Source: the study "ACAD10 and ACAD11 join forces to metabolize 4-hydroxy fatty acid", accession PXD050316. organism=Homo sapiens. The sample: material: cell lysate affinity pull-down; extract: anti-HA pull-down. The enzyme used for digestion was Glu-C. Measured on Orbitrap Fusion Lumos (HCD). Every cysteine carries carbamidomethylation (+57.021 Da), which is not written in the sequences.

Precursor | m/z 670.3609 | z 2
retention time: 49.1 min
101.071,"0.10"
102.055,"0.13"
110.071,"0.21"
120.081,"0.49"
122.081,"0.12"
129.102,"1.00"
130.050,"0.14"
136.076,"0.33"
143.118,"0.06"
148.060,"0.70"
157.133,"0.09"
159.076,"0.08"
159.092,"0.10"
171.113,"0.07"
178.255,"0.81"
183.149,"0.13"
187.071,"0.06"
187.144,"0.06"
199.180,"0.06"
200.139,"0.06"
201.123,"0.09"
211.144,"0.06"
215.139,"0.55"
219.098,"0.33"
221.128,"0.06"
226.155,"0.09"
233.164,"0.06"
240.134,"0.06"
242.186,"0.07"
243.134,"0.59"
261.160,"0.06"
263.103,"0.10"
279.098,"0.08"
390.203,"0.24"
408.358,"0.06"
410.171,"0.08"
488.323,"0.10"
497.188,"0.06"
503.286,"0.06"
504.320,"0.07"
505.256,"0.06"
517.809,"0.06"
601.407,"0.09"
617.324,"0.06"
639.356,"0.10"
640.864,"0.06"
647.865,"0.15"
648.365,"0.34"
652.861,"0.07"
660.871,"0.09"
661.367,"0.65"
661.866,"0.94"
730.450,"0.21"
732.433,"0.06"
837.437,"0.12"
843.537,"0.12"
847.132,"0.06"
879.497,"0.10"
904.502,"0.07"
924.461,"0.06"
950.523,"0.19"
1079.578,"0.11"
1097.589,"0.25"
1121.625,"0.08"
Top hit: IEFLKVLYDAE
Match confidence: 0.99
Formula: C64H98N12O19; Calculated monoisotopic mass: 1338.7071 Da; Cleavages seen: 7 of 10; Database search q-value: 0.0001; Protein: Keratin, type II cytoskeletal 2 epidermal (KRT2, P35908); Residues: 310-320; Species: Homo sapiens; Observed mass: 1338.707 Da
Fragment annotation: 102.06: imm E | 120.08: imm F | 130.05: y1-18 | 136.08: imm Y | 148.06: y1 | 159.08: internal-DA-28 | 187.07: internal-DA | 215.14: a2 | 219.10: y2 | 233.16: internal-FL-28 | 242.19: internal-LK | 243.13: b2 | 261.16: internal-FL | 279.10: internal-YD | 390.20: b3 | 488.32: internal-FLKV | 497.19: y4 | 503.29: b4 | 504.32: internal-KVLY | 730.45: b6 | 837.44: y7 | 843.54: b7 | 950.52: y8 | 1079.58: y9-18 | 1097.59: y9 | 1121.63: b9